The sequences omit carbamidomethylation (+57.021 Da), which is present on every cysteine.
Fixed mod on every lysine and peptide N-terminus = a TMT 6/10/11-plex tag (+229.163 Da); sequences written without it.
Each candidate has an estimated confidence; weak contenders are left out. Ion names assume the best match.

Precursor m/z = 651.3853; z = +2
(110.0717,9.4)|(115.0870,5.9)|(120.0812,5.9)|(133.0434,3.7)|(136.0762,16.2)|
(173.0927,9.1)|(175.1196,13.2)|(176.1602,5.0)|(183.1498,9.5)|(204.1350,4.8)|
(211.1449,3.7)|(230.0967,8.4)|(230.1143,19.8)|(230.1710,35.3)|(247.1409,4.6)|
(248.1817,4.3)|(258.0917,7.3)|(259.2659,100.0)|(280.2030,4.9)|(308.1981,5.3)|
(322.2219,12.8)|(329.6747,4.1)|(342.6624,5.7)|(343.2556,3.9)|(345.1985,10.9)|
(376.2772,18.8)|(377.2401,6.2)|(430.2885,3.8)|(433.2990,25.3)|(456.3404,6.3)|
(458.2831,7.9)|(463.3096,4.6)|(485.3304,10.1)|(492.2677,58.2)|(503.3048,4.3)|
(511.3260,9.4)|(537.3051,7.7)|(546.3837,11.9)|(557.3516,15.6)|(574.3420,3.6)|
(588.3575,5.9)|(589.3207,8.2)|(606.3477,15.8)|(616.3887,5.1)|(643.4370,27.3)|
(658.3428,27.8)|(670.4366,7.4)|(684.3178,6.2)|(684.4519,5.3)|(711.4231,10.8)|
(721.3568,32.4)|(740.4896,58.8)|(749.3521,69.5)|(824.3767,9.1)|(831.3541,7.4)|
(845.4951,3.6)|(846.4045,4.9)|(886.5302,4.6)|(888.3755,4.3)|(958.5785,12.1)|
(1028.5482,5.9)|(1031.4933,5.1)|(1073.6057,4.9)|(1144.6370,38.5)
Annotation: 175.1196 [y1 +R] | 345.1985 [b1 +D] | 458.2831 [b2 +I] | 557.3516 [b3 +V] | 670.4366 [b4 +I] | 430.2885 [a2] | 230.1710 [cleaved tag]
Proposed sequence: DIVIQSLER
P(correct): 90%
Modifications: only the fixed ones; Theoretical neutral mass: 1300.7554 Da; Error: +0.5 ppm; Protein: Uncharacterized RNA methyltransferase YfjO (yfjO, O31545); Position in protein: 107-115; Measured neutral mass: 1300.756 Da

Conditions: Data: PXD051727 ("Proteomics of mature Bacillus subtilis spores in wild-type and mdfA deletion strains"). The analysed material came from Bacillus subtilis PY79. The sample: strain: PY79; material: mature spores; extract: high pH reversed-phase peptide fraction; fraction: 3. Cleaved with trypsin. Analysis was carried out on Orbitrap Fusion.